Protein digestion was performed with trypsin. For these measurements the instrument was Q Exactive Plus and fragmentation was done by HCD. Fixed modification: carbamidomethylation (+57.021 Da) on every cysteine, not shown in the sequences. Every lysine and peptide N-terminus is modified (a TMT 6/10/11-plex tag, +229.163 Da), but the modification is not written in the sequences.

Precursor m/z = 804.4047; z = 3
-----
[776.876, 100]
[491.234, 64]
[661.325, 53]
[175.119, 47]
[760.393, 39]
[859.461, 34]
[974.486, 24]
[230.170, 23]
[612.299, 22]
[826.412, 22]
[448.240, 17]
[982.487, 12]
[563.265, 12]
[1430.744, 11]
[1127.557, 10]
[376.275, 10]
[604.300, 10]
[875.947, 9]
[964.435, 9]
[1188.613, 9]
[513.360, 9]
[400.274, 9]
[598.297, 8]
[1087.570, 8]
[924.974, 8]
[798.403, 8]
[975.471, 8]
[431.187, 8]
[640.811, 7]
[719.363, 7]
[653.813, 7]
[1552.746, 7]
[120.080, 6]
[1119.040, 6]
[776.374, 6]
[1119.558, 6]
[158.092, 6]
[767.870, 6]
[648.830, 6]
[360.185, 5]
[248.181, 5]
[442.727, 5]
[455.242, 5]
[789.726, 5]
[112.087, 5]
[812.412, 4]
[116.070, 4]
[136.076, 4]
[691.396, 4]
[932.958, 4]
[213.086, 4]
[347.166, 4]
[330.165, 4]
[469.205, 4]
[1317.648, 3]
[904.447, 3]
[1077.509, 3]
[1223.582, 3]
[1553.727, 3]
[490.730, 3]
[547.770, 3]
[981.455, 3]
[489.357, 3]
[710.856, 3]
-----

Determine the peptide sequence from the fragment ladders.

The precursor at m/z 804.4047 with charge 3+ has a neutral mass of 2410.192 Da.

y ladder from the C-terminus, baseline water + proton = 19.018:
y1 175.119: +156.101 = R
y3 347.166: +172.047 = perhaps D + G (order unknown)
y? 604.300: +257.134 = perhaps A + W, or R + T (order unknown)
y? 661.325: +57.025 = G
y? 760.393: +99.068 = V
y? 859.461: +99.068 = V
y? 974.486: +115.025 = D
y? 1087.570: +113.084 = L/I
y? 1188.613: +101.043 = T
y? 1317.648: +129.035 = E
y? 1430.744: +113.096 = L/I
Last y ion to MH+: 980.46 = unidentified residues

b-ion series, N-terminus onward, starting at 1.007 (a proton):
b? 448.240: +447.233 = perhaps A + M(+15.99), or M + S, after taking off the terminal +229.16 (order unknown)
b? 563.265: +115.025 = D
b? 719.363: +156.098 = R
b? 981.455: +262.092 = perhaps D + F, or M + M (order unknown)
b? 1223.582: +242.127 = perhaps E + L/I (order unknown)
b? 1552.746: +329.164 = unidentified residues

That gives {447.233}DR{262.092}LETLDVVG{257.134}{172.047}R; these steps do not settle the rest. Read L as L or I.

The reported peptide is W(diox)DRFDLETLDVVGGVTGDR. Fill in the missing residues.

(tmt)-W(diox) accounts for the 447.233 gap (calc. 447.232).
FD accounts for the 262.092 gap (calc. 262.095).
GVT accounts for the 257.134 gap (calc. 257.138).
GD accounts for the 172.047 gap (calc. 172.048).
Its calculated mass is 2410.197 Da, and the precursor gives 2410.192.

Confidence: 90%
Ions assigned: immonium R-17 112.087 | immonium F 120.080 | y1-17 158.092 | y1 175.119 | intact tag 230.170 | int(TLD) 330.165 | y3 347.166 | b3^2 360.185 | y4-17 431.187 | b1 448.240 | b5^2 491.234 | b6^2 547.770 | b2 563.265 | y6 604.300 | b7^2 612.299 | b8-18^2 653.813 | y7 661.325 | b9-17^2 710.856 | b3 719.363 | y8 760.393 | b10-18^2 767.870 | b10^2 776.876 | p-18^3 798.403 | b11^2 826.412 | y9 859.461 | b12^2 875.947 | b13^2 904.447 | y17^2 924.974 | b14^2 932.958 | b5-17 964.435 | y10 974.486 | b5 981.455 | b15^2 982.487 | b6-17 1077.509 | y11 1087.570 | b18^2 1119.040 | y12 1188.613 | b7 1223.582 | y13 1317.648 | y14 1430.744 | b10 1552.746